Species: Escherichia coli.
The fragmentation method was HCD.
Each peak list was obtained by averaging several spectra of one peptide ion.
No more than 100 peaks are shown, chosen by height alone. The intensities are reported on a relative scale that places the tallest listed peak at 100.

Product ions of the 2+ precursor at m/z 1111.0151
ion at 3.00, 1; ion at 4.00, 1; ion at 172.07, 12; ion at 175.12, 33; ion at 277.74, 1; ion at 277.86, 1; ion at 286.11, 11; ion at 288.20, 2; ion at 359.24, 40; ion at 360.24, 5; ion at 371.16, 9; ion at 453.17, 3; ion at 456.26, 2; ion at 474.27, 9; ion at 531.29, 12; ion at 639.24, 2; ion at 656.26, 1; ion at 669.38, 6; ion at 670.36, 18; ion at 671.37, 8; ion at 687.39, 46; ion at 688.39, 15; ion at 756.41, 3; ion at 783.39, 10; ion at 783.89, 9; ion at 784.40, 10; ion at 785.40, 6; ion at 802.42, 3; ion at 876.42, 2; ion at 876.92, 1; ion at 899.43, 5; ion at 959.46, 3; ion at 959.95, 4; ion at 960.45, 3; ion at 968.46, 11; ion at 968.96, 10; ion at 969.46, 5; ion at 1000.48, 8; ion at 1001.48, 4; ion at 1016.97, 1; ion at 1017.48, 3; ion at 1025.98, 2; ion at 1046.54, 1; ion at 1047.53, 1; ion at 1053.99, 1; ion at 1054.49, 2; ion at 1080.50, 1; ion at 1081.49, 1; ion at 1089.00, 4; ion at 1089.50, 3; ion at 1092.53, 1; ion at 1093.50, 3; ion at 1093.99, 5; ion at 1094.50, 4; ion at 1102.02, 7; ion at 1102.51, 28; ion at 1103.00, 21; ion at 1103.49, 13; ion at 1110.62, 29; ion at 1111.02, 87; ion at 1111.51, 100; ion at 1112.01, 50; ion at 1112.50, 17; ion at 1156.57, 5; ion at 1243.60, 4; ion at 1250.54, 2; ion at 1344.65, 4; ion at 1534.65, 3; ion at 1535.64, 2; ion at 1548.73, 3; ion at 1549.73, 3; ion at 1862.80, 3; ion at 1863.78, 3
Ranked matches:
- NGNPSGEGFTSGVTNN[Deamidated]GRDALR: 0.99
Mods: deamidation on N16; Formula: C89H141N31O36; Calculated mass: 2220.0156 Da; Bond coverage: 11 of 21; Protein match: Outer membrane porin C (ompC, P06996); Position in protein: 174-195; Taxon: Escherichia coli; Stretches of unproven order: P4-S5, G6-E7, G8-N15, G17-R18
Matched peaks:
  1111.51 prec^2 M+1
  1111.02 prec^2
  1112.01 prec^2 M+2
  687.39 y6
  359.24 y3
  175.12 y1
  1102.51 prec-17^2
  1103.00 prec-17^2 M+1
  670.36 y6-17
  1112.50 prec^2 M+3
  688.39 y6 M+1
  1103.49 prec-17^2 M+2
  172.07 b2
  968.46 y19^2
  286.11 b3
  968.96 y19^2 M+1
  783.39 y15^2
  784.40 y7-18
  371.16 internal-PSGE
  474.27 y4
  783.89 y15^2 M+1
  671.37 y6-17 M+1
  1000.48 y9-17
  1102.02 prec-18^2
  669.38 y6-18
  785.40 y7-18 M+1
  360.24 y3 M+1
  899.43 y8-17
  1156.57 y11-17
  969.46 y19^2 M+2
  959.95 y19-17^2
  1001.48 y9-17 M+1
  1243.60 y12-17
  1344.65 y13-17
  1863.78 b19 M+1
  960.45 y19-17^2 M+1
  802.42 y7
  1548.73 y15-17
  453.17 b5-17
  1549.73 y15-17 M+1
  1534.65 b16
  1862.80 b19
  959.46 y19-18^2
  639.24 b7-17
  288.20 y2
  1054.49 y21^2 M+1
  456.26 y4-18
  876.42 y17^2
  1535.64 b16 M+1
  656.26 b7
  1053.99 y21^2
  876.92 y17^2 M+1
  1016.97 y20-17^2